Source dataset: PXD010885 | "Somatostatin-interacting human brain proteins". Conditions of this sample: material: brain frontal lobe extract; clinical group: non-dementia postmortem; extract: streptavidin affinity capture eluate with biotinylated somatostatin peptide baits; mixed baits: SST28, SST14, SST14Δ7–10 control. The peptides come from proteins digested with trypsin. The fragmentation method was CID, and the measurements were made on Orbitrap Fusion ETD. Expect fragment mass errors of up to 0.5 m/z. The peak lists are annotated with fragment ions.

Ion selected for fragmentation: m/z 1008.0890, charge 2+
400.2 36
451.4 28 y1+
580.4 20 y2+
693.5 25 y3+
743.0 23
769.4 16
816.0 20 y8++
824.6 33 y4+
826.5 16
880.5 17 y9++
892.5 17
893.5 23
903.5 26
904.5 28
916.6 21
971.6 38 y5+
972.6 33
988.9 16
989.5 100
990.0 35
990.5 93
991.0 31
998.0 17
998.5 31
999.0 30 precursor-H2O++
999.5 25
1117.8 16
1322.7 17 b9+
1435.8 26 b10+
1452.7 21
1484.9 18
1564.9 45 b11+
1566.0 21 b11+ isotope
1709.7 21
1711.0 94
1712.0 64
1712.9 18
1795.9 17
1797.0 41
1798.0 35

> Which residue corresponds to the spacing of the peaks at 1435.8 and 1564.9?
That is a gap of 129.1, so it matches glutamate (E) (residue mass 129.0).

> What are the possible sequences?
LAAELNK(+304.21)FMLEK(+304.21)
How sure: near certain

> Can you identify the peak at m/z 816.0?
m/z 816.0, ion y8++, the last 8 residues (LNKFMLEK), charge 2+.